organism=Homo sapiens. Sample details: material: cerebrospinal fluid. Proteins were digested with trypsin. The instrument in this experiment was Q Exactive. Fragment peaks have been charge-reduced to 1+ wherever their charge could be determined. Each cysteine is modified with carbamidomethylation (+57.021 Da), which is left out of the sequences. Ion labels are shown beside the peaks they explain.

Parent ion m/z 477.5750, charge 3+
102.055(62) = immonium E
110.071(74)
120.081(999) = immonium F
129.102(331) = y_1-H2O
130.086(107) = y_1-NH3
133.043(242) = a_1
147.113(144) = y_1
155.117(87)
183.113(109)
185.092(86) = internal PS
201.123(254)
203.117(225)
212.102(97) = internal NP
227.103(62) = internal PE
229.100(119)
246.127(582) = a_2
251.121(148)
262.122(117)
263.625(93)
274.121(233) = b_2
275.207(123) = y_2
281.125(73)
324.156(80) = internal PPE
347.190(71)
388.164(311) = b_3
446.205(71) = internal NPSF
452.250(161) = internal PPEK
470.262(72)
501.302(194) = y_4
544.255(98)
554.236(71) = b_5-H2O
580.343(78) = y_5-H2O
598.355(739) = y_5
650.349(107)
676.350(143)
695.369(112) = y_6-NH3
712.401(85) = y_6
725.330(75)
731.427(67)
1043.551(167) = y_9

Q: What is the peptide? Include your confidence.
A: CLNPSFNPPEKK
Est. probability: 0.99

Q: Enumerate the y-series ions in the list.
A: y1, y2, y4, y5, y6 and y9.

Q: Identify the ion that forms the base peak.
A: The identity of the m/z 120.081 peak is immonium F: the immonium ion of phenylalanine.